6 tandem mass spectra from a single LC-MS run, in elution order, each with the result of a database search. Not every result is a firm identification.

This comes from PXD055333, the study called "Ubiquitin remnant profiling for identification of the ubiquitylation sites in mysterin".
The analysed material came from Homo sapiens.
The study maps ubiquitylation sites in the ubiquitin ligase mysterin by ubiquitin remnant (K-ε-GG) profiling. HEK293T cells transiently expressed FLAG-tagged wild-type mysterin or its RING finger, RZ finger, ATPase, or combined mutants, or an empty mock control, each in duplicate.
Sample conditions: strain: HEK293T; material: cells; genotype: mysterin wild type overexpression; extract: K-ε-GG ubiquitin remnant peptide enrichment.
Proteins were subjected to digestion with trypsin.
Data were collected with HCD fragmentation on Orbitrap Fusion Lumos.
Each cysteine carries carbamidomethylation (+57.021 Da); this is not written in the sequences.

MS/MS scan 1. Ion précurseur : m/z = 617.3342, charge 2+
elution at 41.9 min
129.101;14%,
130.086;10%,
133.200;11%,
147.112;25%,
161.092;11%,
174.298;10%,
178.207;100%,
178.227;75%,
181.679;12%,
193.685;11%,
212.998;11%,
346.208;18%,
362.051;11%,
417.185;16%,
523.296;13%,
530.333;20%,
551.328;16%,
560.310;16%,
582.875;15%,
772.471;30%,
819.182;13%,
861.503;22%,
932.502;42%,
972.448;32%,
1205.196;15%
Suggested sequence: TSLCK(+114.04)ALAQK (99%)
Bonds covered: 6 of 9
Interpreted peaks:
129.101;14% (y1-H2O),
130.086;10% (y1-NH3),
133.200;11% (?),
147.112;25% (y1),
161.092;11% (a2),
174.298;10% (?),
178.207;100% (?),
178.227;75% (?),
181.679;12% (?),
193.685;11% (?),
212.998;11% (?),
346.208;18% (y3),
362.051;11% (?),
417.185;16% (?),
523.296;13% (y8 2+),
530.333;20% (y5),
551.328;16% (?),
560.310;16% (?),
582.875;15% (?),
772.471;30% (y6),
819.182;13% (?),
861.503;22% (?),
932.502;42% (y7),
972.448;32% (?),
1205.196;15% (?)

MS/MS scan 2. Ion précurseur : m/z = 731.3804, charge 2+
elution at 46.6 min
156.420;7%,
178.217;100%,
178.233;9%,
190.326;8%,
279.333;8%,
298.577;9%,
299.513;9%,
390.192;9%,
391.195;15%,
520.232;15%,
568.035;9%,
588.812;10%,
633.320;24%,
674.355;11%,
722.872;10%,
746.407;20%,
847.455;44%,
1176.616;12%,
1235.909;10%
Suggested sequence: VADSK(+114.04)TLLESER (99%)
Bonds covered: 6 of 11
Interpreted peaks:
156.420;7% (?),
178.217;100% (?),
178.233;9% (?),
190.326;8% (?),
279.333;8% (?),
298.577;9% (?),
299.513;9% (?),
390.192;9% (?),
391.195;15% (y3),
520.232;15% (y4),
568.035;9% (?),
588.812;10% (y9 2+),
633.320;24% (y5),
674.355;11% (?),
722.872;10% (precursor-NH3 2+),
746.407;20% (y6),
847.455;44% (y7),
1176.616;12% (y9),
1235.909;10% (?)

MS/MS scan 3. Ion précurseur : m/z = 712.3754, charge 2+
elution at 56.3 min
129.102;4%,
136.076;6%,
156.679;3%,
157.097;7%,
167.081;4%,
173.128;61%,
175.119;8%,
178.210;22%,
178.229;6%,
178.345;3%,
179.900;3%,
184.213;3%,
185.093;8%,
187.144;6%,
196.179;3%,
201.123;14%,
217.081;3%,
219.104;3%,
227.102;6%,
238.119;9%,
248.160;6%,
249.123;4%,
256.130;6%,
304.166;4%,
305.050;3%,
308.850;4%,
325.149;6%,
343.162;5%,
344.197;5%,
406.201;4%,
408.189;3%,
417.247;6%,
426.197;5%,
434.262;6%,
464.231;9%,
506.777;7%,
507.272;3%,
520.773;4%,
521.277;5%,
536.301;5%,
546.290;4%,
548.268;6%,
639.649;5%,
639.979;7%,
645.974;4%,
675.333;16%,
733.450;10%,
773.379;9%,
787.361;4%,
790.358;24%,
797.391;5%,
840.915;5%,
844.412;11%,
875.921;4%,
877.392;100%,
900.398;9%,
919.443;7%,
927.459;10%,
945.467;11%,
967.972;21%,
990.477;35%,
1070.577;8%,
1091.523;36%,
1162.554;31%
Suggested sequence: EFDGK(+114.04)SLVSVTK (85%)
Bonds covered: 3 of 11
Interpreted peaks:
129.102;4% (y1-H2O),
136.076;6% (?),
156.679;3% (?),
157.097;7% (?),
167.081;4% (?),
173.128;61% (?),
175.119;8% (?),
178.210;22% (?),
178.229;6% (?),
178.345;3% (?),
179.900;3% (?),
184.213;3% (?),
185.093;8% (?),
187.144;6% (?),
196.179;3% (?),
201.123;14% (?),
217.081;3% (?),
219.104;3% (?),
227.102;6% (?),
238.119;9% (?),
248.160;6% (y2),
249.123;4% (a2),
256.130;6% (?),
304.166;4% (?),
305.050;3% (?),
308.850;4% (?),
325.149;6% (?),
343.162;5% (?),
344.197;5% (?),
406.201;4% (?),
408.189;3% (?),
417.247;6% (?),
426.197;5% (?),
434.262;6% (y4),
464.231;9% (?),
506.777;7% (?),
507.272;3% (?),
520.773;4% (?),
521.277;5% (?),
536.301;5% (?),
546.290;4% (?),
548.268;6% (?),
639.649;5% (?),
639.979;7% (?),
645.974;4% (?),
675.333;16% (?),
733.450;10% (y7),
773.379;9% (?),
787.361;4% (?),
790.358;24% (?),
797.391;5% (?),
840.915;5% (?),
844.412;11% (?),
875.921;4% (?),
877.392;100% (?),
900.398;9% (?),
919.443;7% (?),
927.459;10% (?),
945.467;11% (?),
967.972;21% (?),
990.477;35% (b8),
1070.577;8% (?),
1091.523;36% (?),
1162.554;31% (?)

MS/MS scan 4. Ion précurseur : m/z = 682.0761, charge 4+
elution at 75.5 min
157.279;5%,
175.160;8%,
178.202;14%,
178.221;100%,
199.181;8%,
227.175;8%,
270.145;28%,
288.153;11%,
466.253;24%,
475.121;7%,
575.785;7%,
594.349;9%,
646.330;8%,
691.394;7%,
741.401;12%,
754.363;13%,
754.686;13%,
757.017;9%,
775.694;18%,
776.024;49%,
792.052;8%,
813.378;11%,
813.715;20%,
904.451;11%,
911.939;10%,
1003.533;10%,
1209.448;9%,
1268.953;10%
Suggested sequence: SSLLGSGDWHQYYDIVYM(+15.99)KPHGR (90%)
Bonds covered: 7 of 22
Interpreted peaks:
157.279;5% (?),
175.160;8% (?),
178.202;14% (?),
178.221;100% (?),
199.181;8% (?),
227.175;8% (?),
270.145;28% (b3-H2O),
288.153;11% (b3),
466.253;24% (y4),
475.121;7% (?),
575.785;7% (?),
594.349;9% (y5),
646.330;8% (?),
691.394;7% (?),
741.401;12% (?),
754.363;13% (?),
754.686;13% (?),
757.017;9% (?),
775.694;18% (y19 3+),
776.024;49% (y19 3+ M+1),
792.052;8% (?),
813.378;11% (y20 3+),
813.715;20% (y20 3+ M+1),
904.451;11% (y7),
911.939;10% (y14 2+),
1003.533;10% (y8),
1209.448;9% (?),
1268.953;10% (?)

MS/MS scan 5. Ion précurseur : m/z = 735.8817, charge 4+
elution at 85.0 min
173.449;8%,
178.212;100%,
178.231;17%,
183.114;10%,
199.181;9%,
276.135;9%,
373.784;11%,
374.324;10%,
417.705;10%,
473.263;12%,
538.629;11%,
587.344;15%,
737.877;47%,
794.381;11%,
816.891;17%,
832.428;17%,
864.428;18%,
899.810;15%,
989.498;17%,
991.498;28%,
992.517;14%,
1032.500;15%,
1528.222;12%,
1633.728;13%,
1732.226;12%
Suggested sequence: HIGNDIVTIVFQEPGSK(+114.04)PFCPTTIR (60%)
Interpreted peaks:
173.449;8% (?),
178.212;100% (?),
178.231;17% (?),
183.114;10% (?),
199.181;9% (?),
276.135;9% (?),
373.784;11% (?),
374.324;10% (?),
417.705;10% (?),
473.263;12% (y4-NH3),
538.629;11% (?),
587.344;15% (y5),
737.877;47% (y12 2+),
794.381;11% (?),
816.891;17% (?),
832.428;17% (b8-H2O),
864.428;18% (?),
899.810;15% (?),
989.498;17% (y16 2+),
991.498;28% (y8),
992.517;14% (?),
1032.500;15% (?),
1528.222;12% (?),
1633.728;13% (?),
1732.226;12% (?)

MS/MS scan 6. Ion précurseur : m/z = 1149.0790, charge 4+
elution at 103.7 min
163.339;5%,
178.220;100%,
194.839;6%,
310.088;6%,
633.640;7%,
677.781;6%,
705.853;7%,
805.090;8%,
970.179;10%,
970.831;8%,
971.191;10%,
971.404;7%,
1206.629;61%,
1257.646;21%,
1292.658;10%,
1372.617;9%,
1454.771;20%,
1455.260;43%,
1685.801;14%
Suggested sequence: K(+114.04)LLDQCENQELEAPGGIATPPVYGQLLALYLLHNDMNNAR (60%)
Interpreted peaks:
163.339;5% (?),
178.220;100% (?),
194.839;6% (?),
310.088;6% (?),
633.640;7% (?),
677.781;6% (?),
705.853;7% (?),
805.090;8% (?),
970.179;10% (y27 3+),
970.831;8% (?),
971.191;10% (?),
971.404;7% (y8),
1206.629;61% (y21 2+),
1257.646;21% (?),
1292.658;10% (y23 2+),
1372.617;9% (b10),
1454.771;20% (y27 2+),
1455.260;43% (?),
1685.801;14% (b13)